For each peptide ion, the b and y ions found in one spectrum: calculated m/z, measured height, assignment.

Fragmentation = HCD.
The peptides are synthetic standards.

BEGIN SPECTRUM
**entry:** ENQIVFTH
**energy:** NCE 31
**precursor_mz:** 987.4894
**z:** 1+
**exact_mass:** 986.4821
Peak m/z,Int.,Annotation
832.420,6,b7
731.372,8,b6
616.345,11,y5
584.304,22,b5
503.261,51,y4
485.235,73,b4
404.193,83,y3
372.151,100,b3
257.124,55,y2
244.093,11,b2
156.077,79,y1
END SPECTRUM

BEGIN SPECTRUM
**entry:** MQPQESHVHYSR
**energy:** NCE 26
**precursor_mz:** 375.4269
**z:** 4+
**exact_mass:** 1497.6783
Peak m/z,Int.,Annotation
798.401,3,y6
661.342,17,y5
620.297,4,y10 2+
571.771,20,y9 2+
562.273,59,y4
507.741,31,y8 2+
443.220,21,y7 2+
425.214,38,y3
413.867,100,y10 3+
399.704,18,y6 2+
331.174,20,y5 2+
295.816,6,y7 3+
281.640,38,y4 2+
266.805,4,y6 3+
262.151,15,y2
260.106,24,b2
175.119,16,y1
END SPECTRUM

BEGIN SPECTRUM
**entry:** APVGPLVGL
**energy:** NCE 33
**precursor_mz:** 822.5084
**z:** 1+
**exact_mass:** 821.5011
Peak m/z,Int.,Annotation
751.471,21,y8
691.414,11,b8
654.419,3,y7
634.392,81,b7
555.350,34,y6
535.324,73,b6
498.329,52,y5
422.240,9,b5
401.276,4,y4
325.187,42,b4
288.192,26,y3
268.166,100,b3
189.123,5,y2
169.097,23,b2
132.102,2,y1
END SPECTRUM

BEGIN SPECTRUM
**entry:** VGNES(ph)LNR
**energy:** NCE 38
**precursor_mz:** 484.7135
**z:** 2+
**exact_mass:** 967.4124
Peak m/z,Int.,Annotation
869.351,18,y7
569.244,12,y4
402.246,33,y3
289.162,32,y2
271.140,11,b3
175.119,100,y1
157.097,36,b2
END SPECTRUM

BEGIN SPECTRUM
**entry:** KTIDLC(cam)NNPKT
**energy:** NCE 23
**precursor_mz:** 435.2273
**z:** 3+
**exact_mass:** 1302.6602
Peak m/z,Int.,Annotation
961.441,1,y8
959.461,13,b8
846.414,3,y7
845.419,6,b7
733.330,28,y6
731.376,16,b6
592.808,7,b10 2+
573.299,81,y5
571.345,77,b5
481.224,3,y8 2+
480.234,16,b8 2+
459.256,38,y4
458.261,100,b4
423.711,8,y7 2+
423.213,7,b7 2+
367.169,15,y6 2+
366.191,8,b6 2+
345.213,70,y3
343.234,13,b3
287.153,4,y5 2+
286.176,6,b5 2+
248.160,9,y2
230.150,5,b2
230.132,1,y4 2+
229.634,2,b4 2+
173.110,6,y3 2+
120.066,76,y1
END SPECTRUM

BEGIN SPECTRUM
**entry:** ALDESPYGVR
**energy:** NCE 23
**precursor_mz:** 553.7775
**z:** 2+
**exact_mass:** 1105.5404
Peak m/z,Int.,Annotation
932.436,3,b9
922.427,100,y8
807.400,24,y7
678.357,40,y6
591.325,51,y5
518.259,9,y9 2+
516.230,9,b5
494.272,3,y4
461.717,4,y8 2+
429.198,9,b4
331.209,4,y3
300.155,18,b3
185.128,34,b2
175.119,3,y1
END SPECTRUM

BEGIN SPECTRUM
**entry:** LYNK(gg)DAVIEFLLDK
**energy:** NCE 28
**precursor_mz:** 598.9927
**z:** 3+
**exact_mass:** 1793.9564
Peak m/z,Int.,Annotation
1307.663,1,b10
1162.635,6,y10
1160.595,3,b9
1031.552,7,b8
976.571,12,y8
918.468,70,b7
877.503,95,y7
841.443,10,y13 2+
819.400,51,b6
764.419,100,y6
759.912,21,y12 2+
748.362,7,b5
702.890,5,y11 2+
635.376,56,y5
633.336,5,b4
580.801,2,b9 2+
516.280,4,b8 2+
488.789,2,y8 2+
488.308,15,y4
459.738,7,b7 2+
439.255,19,y7 2+
410.203,10,b6 2+
391.198,4,b3
375.224,20,y3
374.685,2,b5 2+
277.155,11,b2
262.140,17,y2
147.113,6,y1
END SPECTRUM

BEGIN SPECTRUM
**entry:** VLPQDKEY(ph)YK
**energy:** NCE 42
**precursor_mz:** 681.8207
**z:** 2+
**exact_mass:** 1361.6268
Peak m/z,Int.,Annotation
1150.482,12,y8
925.370,51,y6
810.343,64,y5
682.248,60,y4
575.744,52,y8 2+
553.206,100,y3
310.176,52,y2
213.160,22,b2
147.113,71,y1
END SPECTRUM

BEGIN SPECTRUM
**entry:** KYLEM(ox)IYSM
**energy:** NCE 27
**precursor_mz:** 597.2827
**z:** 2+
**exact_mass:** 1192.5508
Peak m/z,Int.,Annotation
1044.507,37,b8
957.475,79,b7
794.412,96,b6
681.328,38,b5
534.292,8,b4
522.757,15,b8 2+
405.250,8,b3
400.154,12,y3
397.709,2,b6 2+
341.167,16,b5 2+
292.166,3,b2
237.090,100,y2
150.058,63,y1
END SPECTRUM

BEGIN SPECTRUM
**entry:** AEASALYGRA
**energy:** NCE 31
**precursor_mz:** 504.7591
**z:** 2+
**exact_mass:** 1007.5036
Peak m/z,Int.,Annotation
937.474,4,y9
919.463,3,b9
808.431,100,y8
737.394,78,y7
650.362,43,y6
579.325,51,y5
466.241,49,y4
359.156,5,b4
303.178,18,y3
272.124,14,b3
201.087,80,b2
END SPECTRUM